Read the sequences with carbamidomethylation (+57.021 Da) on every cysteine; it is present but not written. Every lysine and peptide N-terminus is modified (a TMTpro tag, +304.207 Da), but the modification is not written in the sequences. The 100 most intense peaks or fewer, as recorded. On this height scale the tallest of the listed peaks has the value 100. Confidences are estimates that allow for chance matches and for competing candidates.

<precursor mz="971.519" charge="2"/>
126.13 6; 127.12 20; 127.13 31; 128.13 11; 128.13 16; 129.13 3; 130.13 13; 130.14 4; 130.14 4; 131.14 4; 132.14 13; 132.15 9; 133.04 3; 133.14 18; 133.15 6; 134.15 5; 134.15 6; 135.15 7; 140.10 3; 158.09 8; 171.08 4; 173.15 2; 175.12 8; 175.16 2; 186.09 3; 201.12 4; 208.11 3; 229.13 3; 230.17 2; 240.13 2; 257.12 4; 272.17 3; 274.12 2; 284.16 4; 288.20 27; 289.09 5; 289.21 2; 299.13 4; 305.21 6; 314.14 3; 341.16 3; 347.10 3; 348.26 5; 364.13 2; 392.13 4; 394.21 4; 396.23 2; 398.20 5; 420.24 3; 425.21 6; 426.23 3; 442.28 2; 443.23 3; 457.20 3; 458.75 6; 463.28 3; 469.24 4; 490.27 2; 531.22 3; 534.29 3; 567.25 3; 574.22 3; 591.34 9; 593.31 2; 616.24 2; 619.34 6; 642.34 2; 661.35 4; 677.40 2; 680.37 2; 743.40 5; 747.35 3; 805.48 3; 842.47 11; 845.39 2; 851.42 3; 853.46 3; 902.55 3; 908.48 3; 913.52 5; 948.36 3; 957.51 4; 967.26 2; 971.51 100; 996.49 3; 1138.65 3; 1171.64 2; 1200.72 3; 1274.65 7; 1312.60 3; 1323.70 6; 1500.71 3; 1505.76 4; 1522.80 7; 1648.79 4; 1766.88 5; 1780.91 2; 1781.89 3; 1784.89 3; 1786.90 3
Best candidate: DAQGQPQAVPVSGDLR
Est. probability: 99%
PTMs: only the fixed ones | Chemical formula: C76[13C]7H137N23[15N]2O28 | Monoisotopic mass: 1941.0240 Da | Share of listed intensity explained: 67% | Protein match: Tenascin-X (TNXB, P22105)
What each peak is: 126.13 is tag reporter; 127.12 is tag reporter; 127.13 is tag reporter; 128.13 is tag reporter; 128.13 is tag reporter; 129.13 is tag reporter; 130.13 is tag reporter; 130.14 is tag reporter; 130.14 is tag reporter; 131.14 is tag reporter; 132.14 is tag reporter; 132.15 is tag reporter; 133.14 is tag reporter; 133.15 is tag reporter; 134.15 is tag reporter; 134.15 is tag reporter; 135.15 is tag reporter; 158.09 is y(1)-NH3; 175.12 is y(1); 257.12 is internal AQG; 288.20 is y(2); 289.21 is y(2) M+1; 305.21 is intact tag; 314.14 is internal QGQ; 420.24 is b(1); 425.21 is internal QPQA; 443.23 is y(4)-NH3; 463.28 is a(2); 591.34 is a(3); 619.34 is b(3); 743.40 is y(7); 842.47 is y(8); 913.52 is y(9); 971.51 is precursor++; 1323.70 is y(13); 1505.76 is y(15)-NH3; 1522.80 is y(15)

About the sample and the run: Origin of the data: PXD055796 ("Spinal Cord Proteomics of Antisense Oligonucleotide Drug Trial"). organism=Homo sapiens. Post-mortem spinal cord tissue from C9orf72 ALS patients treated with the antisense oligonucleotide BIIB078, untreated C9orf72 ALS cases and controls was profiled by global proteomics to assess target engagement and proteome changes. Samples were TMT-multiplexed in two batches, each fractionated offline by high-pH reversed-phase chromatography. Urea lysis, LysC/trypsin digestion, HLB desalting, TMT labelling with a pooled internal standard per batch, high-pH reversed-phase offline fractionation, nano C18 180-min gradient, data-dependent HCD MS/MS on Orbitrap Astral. Sample details: run type: fraction series; material: spinal cord tissue; extract: high-pH reversed-phase peptide fraction; fraction: 49. Peptides were produced with trypsin as the protease. Instrument and fragmentation method: Orbitrap Astral, HCD.